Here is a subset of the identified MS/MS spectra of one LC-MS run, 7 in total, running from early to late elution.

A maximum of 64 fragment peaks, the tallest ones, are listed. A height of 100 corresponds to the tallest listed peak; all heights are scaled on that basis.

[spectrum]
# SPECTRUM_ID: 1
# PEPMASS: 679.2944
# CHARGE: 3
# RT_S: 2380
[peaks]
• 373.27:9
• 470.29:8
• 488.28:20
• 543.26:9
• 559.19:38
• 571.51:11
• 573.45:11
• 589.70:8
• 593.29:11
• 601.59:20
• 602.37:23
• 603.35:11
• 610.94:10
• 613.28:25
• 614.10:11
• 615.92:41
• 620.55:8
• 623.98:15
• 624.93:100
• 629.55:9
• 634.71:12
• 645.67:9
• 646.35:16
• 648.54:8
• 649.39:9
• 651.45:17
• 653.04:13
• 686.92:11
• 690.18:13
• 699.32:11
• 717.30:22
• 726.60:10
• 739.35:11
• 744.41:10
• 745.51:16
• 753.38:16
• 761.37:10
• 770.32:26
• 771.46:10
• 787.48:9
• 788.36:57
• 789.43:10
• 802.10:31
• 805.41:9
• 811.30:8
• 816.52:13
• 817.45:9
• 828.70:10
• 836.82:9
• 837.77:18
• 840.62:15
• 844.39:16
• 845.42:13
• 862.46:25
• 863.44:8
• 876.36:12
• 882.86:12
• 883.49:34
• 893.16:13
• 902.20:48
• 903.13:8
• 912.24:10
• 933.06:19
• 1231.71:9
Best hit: SQEATEAAPSCVGDMADTPR (highly likely, 90%)
Annotated peaks: y12 2+ 624.93; b8 788.36; y12-H2O 2+ or b13 2+ 615.92; y5 559.19; y16-H2O 2+ 802.10; b8-H2O 770.32; y8 862.46; b7 717.30; y4 488.28; y8-H2O 844.39; b6 646.35; b18 2+ 882.86; b15 2+ 739.35; b7-H2O 699.32; b8 isotope 789.43; b8-H2O isotope 771.46; y3 373.27; y7 805.41; y8 isotope 863.44; y16 2+ 811.30; y4-H2O 470.29

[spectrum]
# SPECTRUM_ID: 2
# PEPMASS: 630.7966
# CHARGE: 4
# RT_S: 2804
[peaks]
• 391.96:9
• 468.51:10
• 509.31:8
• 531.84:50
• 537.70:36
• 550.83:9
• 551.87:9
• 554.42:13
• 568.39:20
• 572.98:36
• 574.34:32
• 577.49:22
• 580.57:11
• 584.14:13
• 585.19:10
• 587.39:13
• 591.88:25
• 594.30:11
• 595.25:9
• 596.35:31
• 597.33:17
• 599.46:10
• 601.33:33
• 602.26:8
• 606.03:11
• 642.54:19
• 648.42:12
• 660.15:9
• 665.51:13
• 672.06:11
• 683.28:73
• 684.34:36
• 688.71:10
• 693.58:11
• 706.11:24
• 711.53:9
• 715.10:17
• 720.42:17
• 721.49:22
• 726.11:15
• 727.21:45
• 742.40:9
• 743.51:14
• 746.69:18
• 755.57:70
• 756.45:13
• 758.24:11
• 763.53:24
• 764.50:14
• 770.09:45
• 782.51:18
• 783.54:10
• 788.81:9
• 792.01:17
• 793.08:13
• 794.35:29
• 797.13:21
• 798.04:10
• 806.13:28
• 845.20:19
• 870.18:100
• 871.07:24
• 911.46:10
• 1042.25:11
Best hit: DRMDKNASTFEDVTQVSSAYQK (almost certain, 99%)
Bond coverage: 9 of 21
Annotated peaks: b15 2+ 870.18; y6 683.28; b13 2+ 755.57; b14 3+ 537.70; y6 isotope 684.34; y5 596.35; b14 2+ 806.13; b12 2+ 706.11; y7 782.51; b11 2+ 648.42; b19 2+ 1042.25; y7 isotope 783.54; b6-H2O or y13-H2O 2+ 742.40; y4 509.31

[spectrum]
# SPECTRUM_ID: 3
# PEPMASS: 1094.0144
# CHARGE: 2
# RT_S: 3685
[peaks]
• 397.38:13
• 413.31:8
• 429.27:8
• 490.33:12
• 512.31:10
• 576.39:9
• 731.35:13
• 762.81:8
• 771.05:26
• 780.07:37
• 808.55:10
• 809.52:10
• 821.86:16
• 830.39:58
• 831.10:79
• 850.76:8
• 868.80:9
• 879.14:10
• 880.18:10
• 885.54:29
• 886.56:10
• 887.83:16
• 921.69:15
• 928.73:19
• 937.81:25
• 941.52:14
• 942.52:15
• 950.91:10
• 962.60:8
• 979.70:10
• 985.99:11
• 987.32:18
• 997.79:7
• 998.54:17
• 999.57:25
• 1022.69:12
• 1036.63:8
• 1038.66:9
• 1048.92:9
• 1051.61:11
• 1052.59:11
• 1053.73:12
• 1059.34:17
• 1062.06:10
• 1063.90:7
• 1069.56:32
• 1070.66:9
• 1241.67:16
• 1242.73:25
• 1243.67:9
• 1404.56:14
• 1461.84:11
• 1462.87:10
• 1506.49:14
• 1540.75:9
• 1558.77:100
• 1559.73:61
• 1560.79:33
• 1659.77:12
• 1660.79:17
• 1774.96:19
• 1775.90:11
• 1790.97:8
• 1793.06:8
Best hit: LTVVDTPGYGDAINCRDCFK (highly likely, 90%)
Annotated peaks: y14 1558.77; y14 isotope 1559.73; y15 2+ 830.39; y14 2+ 780.07; y9 1069.56; y7 885.54; y14-H2O 2+ 771.05; y16 1774.96; y18 2+ 987.32; y8 998.54; y11 1241.67; y12 1404.56; y3 397.38; y13 2+ 731.35; y15 1659.77; y9-H2O 1051.61; y13 1461.84; y16 isotope 1775.90; y7 isotope 886.56; y16-H2O 2+ 879.14; y13 isotope 1462.87; y4 512.31; y9 isotope 1070.66; y14-H2O 1540.75; b4 413.31; b17 1790.97

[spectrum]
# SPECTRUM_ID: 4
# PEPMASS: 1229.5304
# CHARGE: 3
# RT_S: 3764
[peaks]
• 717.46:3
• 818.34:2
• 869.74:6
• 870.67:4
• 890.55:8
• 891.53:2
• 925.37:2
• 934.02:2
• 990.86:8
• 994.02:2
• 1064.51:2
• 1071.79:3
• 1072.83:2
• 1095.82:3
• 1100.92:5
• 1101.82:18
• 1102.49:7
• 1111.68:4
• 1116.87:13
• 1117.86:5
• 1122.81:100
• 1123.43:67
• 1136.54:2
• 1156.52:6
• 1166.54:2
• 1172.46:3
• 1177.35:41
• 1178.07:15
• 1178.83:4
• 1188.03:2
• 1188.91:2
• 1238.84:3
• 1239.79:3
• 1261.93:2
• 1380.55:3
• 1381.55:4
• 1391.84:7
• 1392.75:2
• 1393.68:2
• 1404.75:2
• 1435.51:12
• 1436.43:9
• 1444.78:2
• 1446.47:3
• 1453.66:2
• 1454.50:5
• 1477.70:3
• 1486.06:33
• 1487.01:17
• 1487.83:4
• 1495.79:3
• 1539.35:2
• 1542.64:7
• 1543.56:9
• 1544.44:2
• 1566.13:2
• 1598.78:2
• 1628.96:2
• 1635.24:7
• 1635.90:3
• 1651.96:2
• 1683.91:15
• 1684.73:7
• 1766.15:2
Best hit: SAYPGQITSNM[+15.9949]FCAGYLEGGKDSCQGDSGGPVVCSGK (highly likely, 90%)
Annotated peaks: y34 3+ 1122.81; y30 2+ 1486.06; y34-H2O 3+ or y34-NH3 3+ 1116.87; y29 2+ 1435.51; y10 890.55; y28 2+ 1391.84; y16 1495.79; y15 1380.55; b7 717.46; y13-H2O 1172.46; b11 1166.54; y10 isotope 891.53

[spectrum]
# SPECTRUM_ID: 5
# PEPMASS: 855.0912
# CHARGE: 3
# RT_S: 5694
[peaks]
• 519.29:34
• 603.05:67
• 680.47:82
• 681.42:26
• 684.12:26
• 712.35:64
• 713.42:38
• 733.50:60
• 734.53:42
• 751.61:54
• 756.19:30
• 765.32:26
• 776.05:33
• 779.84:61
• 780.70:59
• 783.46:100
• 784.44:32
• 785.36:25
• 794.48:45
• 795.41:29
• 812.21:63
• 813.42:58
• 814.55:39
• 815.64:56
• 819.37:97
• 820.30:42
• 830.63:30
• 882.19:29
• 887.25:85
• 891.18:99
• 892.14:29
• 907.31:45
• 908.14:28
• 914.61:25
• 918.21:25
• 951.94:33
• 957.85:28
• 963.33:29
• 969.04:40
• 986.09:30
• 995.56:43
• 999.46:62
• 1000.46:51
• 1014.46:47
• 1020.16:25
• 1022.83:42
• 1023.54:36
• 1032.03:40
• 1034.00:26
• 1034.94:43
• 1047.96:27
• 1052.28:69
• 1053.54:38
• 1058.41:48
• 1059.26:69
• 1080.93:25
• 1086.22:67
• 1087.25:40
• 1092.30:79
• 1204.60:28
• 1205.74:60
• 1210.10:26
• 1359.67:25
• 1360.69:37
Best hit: APSVFPLAPCCGDTPSSTVTLGCLVK (highly likely, 90%)
Annotated peaks: b8 783.46; y18 2+ 891.18; b14 2+ 680.47; b7 712.35; y7 733.50; b7 isotope 713.42; y5 519.29; b8 isotope 784.44; y18-H2O 2+ 882.19; y12 1204.60; b8-H2O 765.32; b14 1359.67

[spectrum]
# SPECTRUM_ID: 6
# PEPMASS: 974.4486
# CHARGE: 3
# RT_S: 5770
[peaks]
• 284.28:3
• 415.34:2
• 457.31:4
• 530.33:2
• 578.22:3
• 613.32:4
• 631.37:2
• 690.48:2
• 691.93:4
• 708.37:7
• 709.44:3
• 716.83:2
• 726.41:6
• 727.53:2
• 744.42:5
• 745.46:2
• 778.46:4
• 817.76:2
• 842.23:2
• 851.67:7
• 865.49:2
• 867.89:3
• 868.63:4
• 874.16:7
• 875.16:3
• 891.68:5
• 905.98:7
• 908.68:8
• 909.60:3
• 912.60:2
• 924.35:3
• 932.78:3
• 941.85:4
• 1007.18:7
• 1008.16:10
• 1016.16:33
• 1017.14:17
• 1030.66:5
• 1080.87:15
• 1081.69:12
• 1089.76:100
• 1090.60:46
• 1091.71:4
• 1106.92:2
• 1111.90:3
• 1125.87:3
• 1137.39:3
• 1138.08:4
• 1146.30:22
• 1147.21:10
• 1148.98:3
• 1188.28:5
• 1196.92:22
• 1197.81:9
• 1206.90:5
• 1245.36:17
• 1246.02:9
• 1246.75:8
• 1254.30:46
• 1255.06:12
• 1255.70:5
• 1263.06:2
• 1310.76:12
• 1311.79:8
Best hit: STLIDTLFNTNFEDYESSHFCPNVK (highly likely, 90%)
Annotated peaks: y18 2+ 1089.76; y21 2+ 1254.30; y17 2+ 1016.16; y19 2+ 1146.30; y20 2+ 1196.92; y21-H2O 2+ or y21-NH3 2+ 1245.36; y18-H2O 2+ or y18-NH3 2+ 1080.87; y22 2+ or y11 1310.76; y15 2+ 908.68; b7-H2O 726.41; b7 744.42; b8 891.68; b6-H2O 613.32; y4 457.31; b7 isotope 745.46; b7-H2O isotope 727.53; b6 631.37; b4 415.34; b5 530.33

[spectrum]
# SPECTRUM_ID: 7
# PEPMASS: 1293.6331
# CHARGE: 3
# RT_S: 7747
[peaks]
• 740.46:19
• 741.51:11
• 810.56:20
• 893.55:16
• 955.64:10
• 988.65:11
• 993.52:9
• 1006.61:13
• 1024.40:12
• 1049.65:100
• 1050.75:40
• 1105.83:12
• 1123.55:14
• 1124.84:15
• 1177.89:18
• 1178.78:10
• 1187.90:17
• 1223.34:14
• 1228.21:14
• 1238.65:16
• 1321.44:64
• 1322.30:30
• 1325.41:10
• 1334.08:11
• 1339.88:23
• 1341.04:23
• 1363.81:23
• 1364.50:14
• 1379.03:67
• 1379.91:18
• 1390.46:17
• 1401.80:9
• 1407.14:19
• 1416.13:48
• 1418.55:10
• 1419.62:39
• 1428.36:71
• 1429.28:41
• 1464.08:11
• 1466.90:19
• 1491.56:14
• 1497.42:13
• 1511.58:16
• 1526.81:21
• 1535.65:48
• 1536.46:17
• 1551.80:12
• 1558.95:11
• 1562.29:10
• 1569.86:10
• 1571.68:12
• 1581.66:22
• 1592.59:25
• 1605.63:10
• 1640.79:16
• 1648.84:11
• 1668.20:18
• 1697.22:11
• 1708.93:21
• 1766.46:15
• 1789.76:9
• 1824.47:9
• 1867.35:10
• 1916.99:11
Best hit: EGGVQLLLTIVDTPGFGDAVDNSNCWQPVIDYIDSK (highly likely, 90%)
Annotated peaks: y9 1049.65; y26 2+ 1428.36; y25 2+ 1379.03; y24 2+ 1321.44; y28 2+ 1535.65; b27 2+ 1416.13; y9 isotope 1050.75; b13 isotope 1341.04; y11 1363.81; b13 1339.88; b8 810.56; y6 740.46; y12 1466.90; b9-H2O 893.55; b10-H2O 1006.61; b11-H2O 1105.83; y6 isotope 741.51

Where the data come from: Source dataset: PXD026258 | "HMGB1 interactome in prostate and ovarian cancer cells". The sample comes from Homo sapiens. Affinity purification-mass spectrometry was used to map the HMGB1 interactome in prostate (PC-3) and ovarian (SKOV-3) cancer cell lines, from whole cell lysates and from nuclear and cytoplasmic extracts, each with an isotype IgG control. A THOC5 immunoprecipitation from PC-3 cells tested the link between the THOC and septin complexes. The sample: material: cancer cells. Proteins were subjected to digestion with trypsin. Fragmentation: CID; instrument: LTQ Orbitrap Velos. Fragment tolerance: 0.5 m/z.